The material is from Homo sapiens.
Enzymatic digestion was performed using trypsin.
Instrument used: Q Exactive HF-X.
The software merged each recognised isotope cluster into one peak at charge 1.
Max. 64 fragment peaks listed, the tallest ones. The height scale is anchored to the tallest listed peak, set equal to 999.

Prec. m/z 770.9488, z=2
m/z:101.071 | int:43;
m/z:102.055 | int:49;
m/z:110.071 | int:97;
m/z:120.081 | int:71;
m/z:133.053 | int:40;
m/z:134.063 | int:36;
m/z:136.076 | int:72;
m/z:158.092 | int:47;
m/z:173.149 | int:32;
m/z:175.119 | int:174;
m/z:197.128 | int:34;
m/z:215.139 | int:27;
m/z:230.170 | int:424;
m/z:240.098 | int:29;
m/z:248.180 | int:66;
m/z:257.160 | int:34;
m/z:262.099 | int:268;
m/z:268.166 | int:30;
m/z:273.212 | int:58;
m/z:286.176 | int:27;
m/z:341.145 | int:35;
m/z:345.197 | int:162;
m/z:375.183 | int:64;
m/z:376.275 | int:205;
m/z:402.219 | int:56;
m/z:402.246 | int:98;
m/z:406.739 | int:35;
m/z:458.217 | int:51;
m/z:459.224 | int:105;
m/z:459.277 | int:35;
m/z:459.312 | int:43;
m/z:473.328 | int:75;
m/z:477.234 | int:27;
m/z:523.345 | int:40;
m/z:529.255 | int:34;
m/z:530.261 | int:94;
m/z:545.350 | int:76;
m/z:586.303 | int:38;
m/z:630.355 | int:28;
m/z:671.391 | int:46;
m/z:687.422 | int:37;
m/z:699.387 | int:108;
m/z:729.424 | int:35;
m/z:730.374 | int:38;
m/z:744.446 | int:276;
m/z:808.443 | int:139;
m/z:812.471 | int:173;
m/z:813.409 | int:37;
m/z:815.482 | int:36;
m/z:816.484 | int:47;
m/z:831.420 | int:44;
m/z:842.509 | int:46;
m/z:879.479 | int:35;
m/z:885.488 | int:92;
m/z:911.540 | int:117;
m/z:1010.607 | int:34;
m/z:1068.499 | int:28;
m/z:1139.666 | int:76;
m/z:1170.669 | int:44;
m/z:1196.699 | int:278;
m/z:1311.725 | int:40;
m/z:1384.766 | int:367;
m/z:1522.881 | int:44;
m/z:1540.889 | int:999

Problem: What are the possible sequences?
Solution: (+229.16)-DGPSLLVVEQVR
ID confidence: 99%

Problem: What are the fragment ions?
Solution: {"parent": 1540.889, "tag ion": 230.170, "y11": 1196.699, "y1": 175.119, "b6": 812.471, "b1": 345.197, "b7": 911.540, "b5": 699.387, "y3": 402.246, "b2": 402.219, "imm. E": 102.055, "y1-17": 158.092, "a5": 671.391, "y7": 842.509, "imm. Q": 101.071, "b4": 586.303, "y6": 729.424, "y2-17": 257.160, "b8": 1010.607, "y5": 630.355}